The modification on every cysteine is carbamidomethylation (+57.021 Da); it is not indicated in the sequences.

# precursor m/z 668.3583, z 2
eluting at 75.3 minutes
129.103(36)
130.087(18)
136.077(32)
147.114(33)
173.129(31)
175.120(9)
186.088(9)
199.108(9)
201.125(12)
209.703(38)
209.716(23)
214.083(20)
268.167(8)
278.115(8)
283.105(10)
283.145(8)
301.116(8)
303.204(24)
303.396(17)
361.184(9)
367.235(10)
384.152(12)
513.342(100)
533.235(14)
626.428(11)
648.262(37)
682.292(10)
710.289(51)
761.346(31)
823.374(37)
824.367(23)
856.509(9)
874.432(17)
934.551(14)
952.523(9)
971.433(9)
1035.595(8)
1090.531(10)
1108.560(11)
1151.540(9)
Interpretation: (+27.99)-NASTGNHIPIGVK
How sure: probable, 85%
Close rivals: none
Molecular formula: C57H94N18O19
Precursor mass error: +5.8 ppm
Share of listed intensity explained: 54%
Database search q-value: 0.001
Protein: 10 kDa heat shock protein, mitochondrial (Dmel\CG11267, Q9VU35)
Position in protein: 54-66
Order not shown by the fragments: N1-A2, G5-H7, P9-I10
Fragment matches: y1-H2O at 129.103, y1-NH3 at 130.087, y1 at 147.114, a2 at 186.088, b2 at 214.083, int PIG at 268.167, b3-H2O at 283.105, b3 at 301.116, y3 at 303.204, int PIGV at 367.235, b4-H2O at 384.152, y5 at 513.342, y6 at 626.428, a7 at 682.292, b7 at 710.289, b8 at 823.374, y9 at 934.551, y10 at 1035.595, b11 at 1090.531

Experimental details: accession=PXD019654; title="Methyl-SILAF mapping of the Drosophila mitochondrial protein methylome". Taxon: Drosophila melanogaster. Proteins were subjected to digestion with trypsin. Spectra were acquired by HCD fragmentation.